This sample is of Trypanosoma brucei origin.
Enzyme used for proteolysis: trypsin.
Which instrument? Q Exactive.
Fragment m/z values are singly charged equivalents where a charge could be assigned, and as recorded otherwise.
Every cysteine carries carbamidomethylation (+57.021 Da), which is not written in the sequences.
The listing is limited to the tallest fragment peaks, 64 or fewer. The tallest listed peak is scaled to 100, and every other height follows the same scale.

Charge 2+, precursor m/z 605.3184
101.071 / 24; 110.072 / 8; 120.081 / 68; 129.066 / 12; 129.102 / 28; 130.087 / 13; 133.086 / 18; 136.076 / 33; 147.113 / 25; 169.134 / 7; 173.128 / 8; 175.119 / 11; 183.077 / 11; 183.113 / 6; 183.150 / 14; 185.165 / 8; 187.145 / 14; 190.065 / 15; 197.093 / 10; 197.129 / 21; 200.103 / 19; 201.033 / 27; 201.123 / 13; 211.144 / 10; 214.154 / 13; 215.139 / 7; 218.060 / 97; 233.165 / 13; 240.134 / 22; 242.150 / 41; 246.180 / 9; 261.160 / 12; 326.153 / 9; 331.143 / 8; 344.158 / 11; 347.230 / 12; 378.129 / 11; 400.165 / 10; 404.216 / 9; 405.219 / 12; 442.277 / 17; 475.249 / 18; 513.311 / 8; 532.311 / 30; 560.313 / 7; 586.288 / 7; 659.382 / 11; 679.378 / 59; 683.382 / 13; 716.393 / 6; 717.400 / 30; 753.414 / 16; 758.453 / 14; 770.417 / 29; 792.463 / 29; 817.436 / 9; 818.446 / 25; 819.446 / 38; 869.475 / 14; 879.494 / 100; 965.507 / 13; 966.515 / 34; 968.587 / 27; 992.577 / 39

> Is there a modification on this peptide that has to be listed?
No.

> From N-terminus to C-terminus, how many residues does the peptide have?
It has 11 residues.

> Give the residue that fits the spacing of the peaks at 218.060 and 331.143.
The difference is 113.083, which corresponds to leucine or isoleucine (L/I), residue mass 113.084.

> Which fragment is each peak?
147.113 = y1 +K, 246.180 = y2 +V, 347.230 = y3 +T, 532.311 = y5 +GQ, 679.378 = y6 +F, 792.463 = y7 +L, 879.494 = y8 +S, 992.577 = y9 +I, 218.060 = b2 +GC, 331.143 = b3 +I, 129.102 = y1-H2O, 130.087 = y1-NH3, 400.165 = b4-H2O, 190.065 = a2, 101.071 = imm(Q), 120.081 = imm(F)

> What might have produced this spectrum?
GCISLFGQTVK
Estimated confidence: 0.99

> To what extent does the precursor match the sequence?
The calculated m/z comes out at 605.3184, for an error of -0.1 ppm.

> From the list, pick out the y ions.
y1, y2, y3, y5, y6, y7, y8 and y9.